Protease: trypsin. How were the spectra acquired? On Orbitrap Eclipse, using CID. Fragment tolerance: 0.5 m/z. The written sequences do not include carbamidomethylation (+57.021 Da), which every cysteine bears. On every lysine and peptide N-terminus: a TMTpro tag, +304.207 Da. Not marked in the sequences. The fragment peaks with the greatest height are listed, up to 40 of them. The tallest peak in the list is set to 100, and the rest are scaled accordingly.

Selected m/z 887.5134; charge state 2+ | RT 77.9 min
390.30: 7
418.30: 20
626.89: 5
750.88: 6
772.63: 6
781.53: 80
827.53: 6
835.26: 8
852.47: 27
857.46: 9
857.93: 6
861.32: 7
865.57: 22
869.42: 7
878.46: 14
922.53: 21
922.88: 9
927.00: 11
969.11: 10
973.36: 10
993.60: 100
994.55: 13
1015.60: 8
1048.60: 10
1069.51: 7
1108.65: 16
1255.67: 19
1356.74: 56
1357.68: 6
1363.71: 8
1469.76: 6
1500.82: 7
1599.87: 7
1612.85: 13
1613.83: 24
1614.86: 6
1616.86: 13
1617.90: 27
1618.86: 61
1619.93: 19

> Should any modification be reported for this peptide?
No modification to report.

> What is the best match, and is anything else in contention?
LTFDAPVTTLHVR, probability 0.99

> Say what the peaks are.
993.60 is y9, 781.53 is b4, 1356.74 is y12, 852.47 is b5, 922.53 is y8, 418.30 is b1, 1255.67 is y11, 1108.65 is y10, 878.46 is parent-H2O(2+), 994.55 is y9 iso1, 1048.60 is b7, 1363.71 is b10, 1500.82 is b11, 390.30 is a1, 1599.87 is b12, 1357.68 is y12 iso1, 750.88 is b11(2+)

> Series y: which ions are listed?
y8, y9, y10, y11 and y12.